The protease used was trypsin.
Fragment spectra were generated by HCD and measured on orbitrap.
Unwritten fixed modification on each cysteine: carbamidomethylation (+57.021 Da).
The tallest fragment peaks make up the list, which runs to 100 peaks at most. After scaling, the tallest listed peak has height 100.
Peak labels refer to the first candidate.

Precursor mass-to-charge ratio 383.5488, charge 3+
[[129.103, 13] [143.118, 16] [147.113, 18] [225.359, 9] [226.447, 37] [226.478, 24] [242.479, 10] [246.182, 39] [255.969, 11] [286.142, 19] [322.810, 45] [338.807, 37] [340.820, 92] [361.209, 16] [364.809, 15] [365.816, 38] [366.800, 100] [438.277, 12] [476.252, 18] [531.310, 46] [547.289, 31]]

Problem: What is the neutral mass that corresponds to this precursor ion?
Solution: First m/z − 1.00728, then × 3: 1147.625 Da.

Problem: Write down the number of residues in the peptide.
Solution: 11 amino acid residues.

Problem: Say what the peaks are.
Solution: 147.113 = y1 +K; 246.182 = y2 +V; 361.209 = y3 +D; 531.310 = y5 +GI; 476.252 = b4; 547.289 = b5 +A; 129.103 = y1-H2O; 286.142 = internal-GID

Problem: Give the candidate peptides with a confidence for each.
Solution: KFAEAAGIDVK (99%)